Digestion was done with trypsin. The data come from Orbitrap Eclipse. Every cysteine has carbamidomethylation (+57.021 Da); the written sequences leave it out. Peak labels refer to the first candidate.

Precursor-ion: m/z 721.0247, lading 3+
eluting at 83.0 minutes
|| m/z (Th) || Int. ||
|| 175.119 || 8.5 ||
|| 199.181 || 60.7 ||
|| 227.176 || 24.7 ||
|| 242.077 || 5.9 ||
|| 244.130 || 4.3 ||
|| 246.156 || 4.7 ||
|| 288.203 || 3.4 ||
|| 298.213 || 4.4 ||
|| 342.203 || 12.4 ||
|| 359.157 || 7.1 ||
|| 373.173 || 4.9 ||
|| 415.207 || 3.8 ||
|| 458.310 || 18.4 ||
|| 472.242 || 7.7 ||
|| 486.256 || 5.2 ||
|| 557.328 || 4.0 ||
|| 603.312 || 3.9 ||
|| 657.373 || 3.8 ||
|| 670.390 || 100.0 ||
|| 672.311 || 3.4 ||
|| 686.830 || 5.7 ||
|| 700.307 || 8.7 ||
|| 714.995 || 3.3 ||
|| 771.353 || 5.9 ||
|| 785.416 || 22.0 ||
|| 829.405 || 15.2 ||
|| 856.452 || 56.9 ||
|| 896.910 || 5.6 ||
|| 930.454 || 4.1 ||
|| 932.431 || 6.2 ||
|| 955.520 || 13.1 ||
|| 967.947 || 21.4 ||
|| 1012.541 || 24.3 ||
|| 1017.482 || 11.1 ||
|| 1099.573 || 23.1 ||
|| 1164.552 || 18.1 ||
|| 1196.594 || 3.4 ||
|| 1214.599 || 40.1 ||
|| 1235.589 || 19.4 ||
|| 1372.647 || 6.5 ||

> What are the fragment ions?
175.119 (y1); 246.156 (y2); 603.312 (y5); 829.405 (y7); 415.207 (y7^2+); 930.454 (y8); 1017.482 (y9); 1164.552 (y10); 1235.589 (y11); 1372.647 (y12); 686.830 (y12^2+); 896.910 (y16^2+); 932.431 (y17^2+); 967.947 (y18^2+); 227.176 (b2); 298.213 (b3); 199.181 (a2)

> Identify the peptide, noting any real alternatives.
{"LLAAGEAYHAFSTPEEVEAR": 0.99}
Probable co-eluting peptide: LLDSGVADPDAVLR, charge 2, m/z 720.89; its peaks: 288.203 (y2); 342.203 (b3); 458.310 (y4); 486.256 (b5); 670.390 (y6); 785.416 (y7); 856.452 (y8); 955.520 (y9); 1012.541 (y10); 1099.573 (y11); 1214.599 (y12)